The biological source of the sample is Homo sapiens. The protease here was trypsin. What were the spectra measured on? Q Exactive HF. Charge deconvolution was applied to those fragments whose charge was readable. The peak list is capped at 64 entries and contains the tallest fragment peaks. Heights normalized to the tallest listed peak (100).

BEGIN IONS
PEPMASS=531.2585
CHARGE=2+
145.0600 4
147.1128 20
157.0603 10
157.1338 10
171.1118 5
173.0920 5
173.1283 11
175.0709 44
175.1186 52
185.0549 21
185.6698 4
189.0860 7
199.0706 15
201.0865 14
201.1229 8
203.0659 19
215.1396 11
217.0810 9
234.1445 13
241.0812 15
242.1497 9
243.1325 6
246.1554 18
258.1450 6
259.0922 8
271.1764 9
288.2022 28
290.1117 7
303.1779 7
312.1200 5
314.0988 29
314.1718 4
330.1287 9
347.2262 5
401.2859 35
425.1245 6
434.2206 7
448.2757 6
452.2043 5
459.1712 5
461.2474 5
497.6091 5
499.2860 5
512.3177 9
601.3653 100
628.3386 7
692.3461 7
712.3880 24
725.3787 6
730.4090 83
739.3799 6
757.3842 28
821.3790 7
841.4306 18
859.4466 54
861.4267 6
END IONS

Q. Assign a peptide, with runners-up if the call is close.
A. DSEEAEIIR - 0.99

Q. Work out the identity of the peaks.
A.
175.12: y(1)
288.20: y(2)
401.29: y(3)
601.37: y(5)
730.41: y(6)
859.45: y(7)
203.07: b(2)
271.18: y(2)-NH3
512.32: y(4)-H2O
185.05: b(2)-H2O
314.10: b(3)-H2O
175.07: a(2)
173.09: internal EA-CO
189.09: internal SE-CO
199.07: internal SE-H2O
201.09: internal EA
215.14: internal EI-CO
217.08: internal SE
241.08: internal EE-H2O
243.13: internal EI
259.09: internal EE
312.12: internal EEA-H2O
314.17: internal AEI
330.13: internal EEA
459.17: internal EEAE

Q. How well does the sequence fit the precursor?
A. The calculated m/z equals 531.2591; accordingly, the error equals -1.1 ppm.

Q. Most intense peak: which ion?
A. The ion y(5) gives the peak at m/z 601.3653; it corresponds to the last 5 residues (AEIIR), charge 1+.

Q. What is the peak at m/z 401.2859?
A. The annotation at m/z 401.2859 is y(3), which stands for the last 3 residues (IIR), charge 1+.

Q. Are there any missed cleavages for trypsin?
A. No.